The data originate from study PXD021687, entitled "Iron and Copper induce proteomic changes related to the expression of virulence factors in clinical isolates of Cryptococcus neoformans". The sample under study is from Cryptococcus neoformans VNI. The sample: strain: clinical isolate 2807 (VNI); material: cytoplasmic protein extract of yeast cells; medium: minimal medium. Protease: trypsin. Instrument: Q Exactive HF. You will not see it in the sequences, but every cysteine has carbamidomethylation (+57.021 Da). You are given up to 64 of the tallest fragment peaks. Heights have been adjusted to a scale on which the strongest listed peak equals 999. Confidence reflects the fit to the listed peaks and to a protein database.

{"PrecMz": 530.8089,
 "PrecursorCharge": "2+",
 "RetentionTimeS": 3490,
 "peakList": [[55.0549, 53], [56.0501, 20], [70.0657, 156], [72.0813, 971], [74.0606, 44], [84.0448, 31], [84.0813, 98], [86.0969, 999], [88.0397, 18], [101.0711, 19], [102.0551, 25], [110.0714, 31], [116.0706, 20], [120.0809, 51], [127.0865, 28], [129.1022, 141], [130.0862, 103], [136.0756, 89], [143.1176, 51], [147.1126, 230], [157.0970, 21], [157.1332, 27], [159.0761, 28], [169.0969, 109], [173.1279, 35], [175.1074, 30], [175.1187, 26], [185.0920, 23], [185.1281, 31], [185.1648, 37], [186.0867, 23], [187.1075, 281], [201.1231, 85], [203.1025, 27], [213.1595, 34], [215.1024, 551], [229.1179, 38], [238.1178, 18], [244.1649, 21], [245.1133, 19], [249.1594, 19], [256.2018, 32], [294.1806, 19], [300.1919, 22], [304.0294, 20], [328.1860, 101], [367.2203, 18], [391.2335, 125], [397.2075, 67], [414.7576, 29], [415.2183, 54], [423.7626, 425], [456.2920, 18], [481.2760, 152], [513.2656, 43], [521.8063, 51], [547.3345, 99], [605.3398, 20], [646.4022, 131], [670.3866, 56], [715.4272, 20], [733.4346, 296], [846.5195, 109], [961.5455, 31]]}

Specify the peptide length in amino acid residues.
The peptide is 9 residues long.

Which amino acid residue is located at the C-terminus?
K, that is, lysine.

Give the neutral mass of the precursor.
Neutral mass = 2 × (m/z − 1.00728) = 1059.603 Da.

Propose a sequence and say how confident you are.
1. VDLSVRPFK, almost certain, 99%

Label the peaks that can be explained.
{"L/I immonium": 86.0969, "V immonium": 72.0813, "b2": 215.1024, "y7^2": 423.7626, "y6": 733.4346, "a2": 187.1075, "y1": 147.1126, "P immonium": 70.0657, "y8^2": 481.2760, "y1-H2O": 129.1022, "y5": 646.4022, "y3": 391.2335, "y7": 846.5195, "y1-NH3": 130.0862, "b3": 328.1860, "y4": 547.3345, "K-NH3 immonium": 84.0813, "int LS": 201.1231, "b4-H2O": 397.2075, "b6": 670.3866, "b4": 415.2183, "F immonium": 120.0809, "precursor-H2O^2": 521.8063, "int DL": 229.1179, "int LS-CO": 173.1279, "y8": 961.5455, "y7-H2O^2": 414.7576, "a3": 300.1919, "y6-H2O": 715.4272, "y2": 294.1806, "D immonium": 88.0397, "int LSVR": 456.2920, "y6^2": 367.2203}

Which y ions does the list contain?
y1, y2, y3, y4, y5, y6, y7 and y8.

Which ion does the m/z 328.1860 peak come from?
m/z 328.1860 corresponds to b3, i.e. the first 3 residues (VDL), charge 1+.

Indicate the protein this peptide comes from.
Thioredoxin reductase (CNAG_05847, J9VRX9), residues 117 to 125.

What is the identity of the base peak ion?
m/z 86.0969 is due to L/I immonium, that is, the immonium ion of leucine or isoleucine.